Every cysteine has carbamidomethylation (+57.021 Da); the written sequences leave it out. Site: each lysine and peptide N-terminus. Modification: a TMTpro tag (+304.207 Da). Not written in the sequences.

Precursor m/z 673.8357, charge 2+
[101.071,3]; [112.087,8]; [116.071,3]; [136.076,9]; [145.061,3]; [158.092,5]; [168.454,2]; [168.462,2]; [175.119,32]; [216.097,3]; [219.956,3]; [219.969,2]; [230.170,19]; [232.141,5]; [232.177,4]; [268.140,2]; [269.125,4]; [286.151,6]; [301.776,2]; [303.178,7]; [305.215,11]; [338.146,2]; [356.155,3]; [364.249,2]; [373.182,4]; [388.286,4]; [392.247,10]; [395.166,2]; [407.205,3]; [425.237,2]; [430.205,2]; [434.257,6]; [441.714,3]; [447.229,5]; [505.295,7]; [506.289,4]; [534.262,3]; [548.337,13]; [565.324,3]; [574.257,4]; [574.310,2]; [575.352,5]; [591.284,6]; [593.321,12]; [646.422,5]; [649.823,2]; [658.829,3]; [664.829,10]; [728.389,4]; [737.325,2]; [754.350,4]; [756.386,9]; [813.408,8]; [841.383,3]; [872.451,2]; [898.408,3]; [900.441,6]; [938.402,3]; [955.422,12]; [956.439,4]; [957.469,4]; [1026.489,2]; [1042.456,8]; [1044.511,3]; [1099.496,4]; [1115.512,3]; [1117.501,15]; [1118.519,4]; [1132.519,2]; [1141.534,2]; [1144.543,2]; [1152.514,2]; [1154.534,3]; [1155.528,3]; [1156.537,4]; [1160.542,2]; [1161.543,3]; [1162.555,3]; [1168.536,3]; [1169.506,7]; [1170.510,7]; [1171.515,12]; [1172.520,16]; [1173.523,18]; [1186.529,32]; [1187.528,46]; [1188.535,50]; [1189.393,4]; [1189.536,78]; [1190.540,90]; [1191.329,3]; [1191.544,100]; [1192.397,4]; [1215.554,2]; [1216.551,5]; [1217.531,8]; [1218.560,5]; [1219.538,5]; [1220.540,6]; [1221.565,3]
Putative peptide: SGGSYGSGSQR (very high)
Mods: only the fixed ones
Molecular formula: C48[13C]7H88N16[15N]2O21
Monoisotopic mass: 1345.6547 Da
Precursor error: +1.6 ppm
Explained intensity: 24%
Bond coverage: 10 of 10
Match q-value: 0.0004
From protein: Transcription initiation factor TFIID subunit 15b (TAF15B, Q94KD0)
Location: 163-173
Taxon: Arabidopsis thaliana
Precursor neutral mass: 1345.657 Da
Residues whose order the peaks leave open: none
Interpreted peaks:
- 175.119: y1
- 303.178: y2
- 447.229: y4
- 534.262: y5
- 591.284: y6
- 754.350: y7
- 841.383: y8
- 898.408: y9
- 955.422: y10
- 392.247: b1
- 506.289: b3
- 593.321: b4
- 756.386: b5
- 813.408: b6
- 900.441: b7
- 957.469: b8
- 158.092: y1-NH3
- 286.151: y2-NH3
- 373.182: y3-NH3
- 430.205: y4-NH3
- 574.257: y6-NH3
- 737.325: y7-NH3
- 938.402: y10-NH3
- 1026.489: b9-H2O
- 1154.534: b10-H2O
- 1155.528: b10-NH3
- 364.249: a1
- 565.324: a4
- 728.389: a5
- 872.451: a7
- 664.829: precursor-H2O 2+
- 101.071: immonium Q
- 112.087: immonium R-NH3
- 136.076: immonium Y
- 305.215: intact tag

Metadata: The sample analysed here came from Arabidopsis thaliana. Sample conditions: material: seedlings; medium: MS solid medium. Digestion of the proteins employed trypsin. Note that the data were acquired on Q Exactive HF with HCD fragmentation.